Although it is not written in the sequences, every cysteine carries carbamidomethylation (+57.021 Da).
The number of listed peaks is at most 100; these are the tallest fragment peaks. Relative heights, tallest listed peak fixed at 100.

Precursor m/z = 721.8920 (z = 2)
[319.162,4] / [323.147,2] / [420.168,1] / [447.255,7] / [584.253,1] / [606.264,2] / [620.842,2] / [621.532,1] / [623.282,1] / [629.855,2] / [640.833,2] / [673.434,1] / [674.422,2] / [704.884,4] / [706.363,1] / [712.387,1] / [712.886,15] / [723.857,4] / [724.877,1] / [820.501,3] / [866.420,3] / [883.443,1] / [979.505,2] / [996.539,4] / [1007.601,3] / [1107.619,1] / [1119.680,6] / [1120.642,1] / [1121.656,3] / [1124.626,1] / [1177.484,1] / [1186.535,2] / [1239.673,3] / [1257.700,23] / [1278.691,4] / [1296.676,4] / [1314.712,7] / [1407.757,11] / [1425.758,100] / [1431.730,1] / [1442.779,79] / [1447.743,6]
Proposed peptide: QGHNSVFLIKGDK [very high, 99%]
Modified residues: none
Molecular formula: C64H103N19O19
Theoretical neutral mass: 1441.7678 Da
Mass error: +1.2 ppm
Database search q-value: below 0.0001
Protein: Hemopexin (HPX, P02790)
Observed mass: 1441.769 Da
Fragment annotation: 319.162 = y3, 323.147 = b3, 420.168 = b4-17, 447.255 = y4, 606.264 = b6-17, 620.842 = y11-17^2, 623.282 = b6, 673.434 = y6, 712.886 = parent-18^2, 820.501 = y7, 866.420 = b8-17, 883.443 = b8, 979.505 = b9-17, 996.539 = b9, 1120.642 = y10, 1124.626 = b10, 1239.673 = y11-18, 1257.700 = y11, 1296.676 = b12, 1314.712 = y12, 1442.779 = parent

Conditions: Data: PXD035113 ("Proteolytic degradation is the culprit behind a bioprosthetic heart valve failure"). Sample organism: Homo sapiens. Leaflet tissue homogenised in T-PER with protease inhibitors, acetone precipitation, urea, DTT/iodoacetamide, trypsin digestion, C18 ZipTip desalting; nanoUHPLC C18 (Bruker Fifteen column), timsTOF Pro DDA-PASEF, positive mode. The peptides come from proteins digested with trypsin.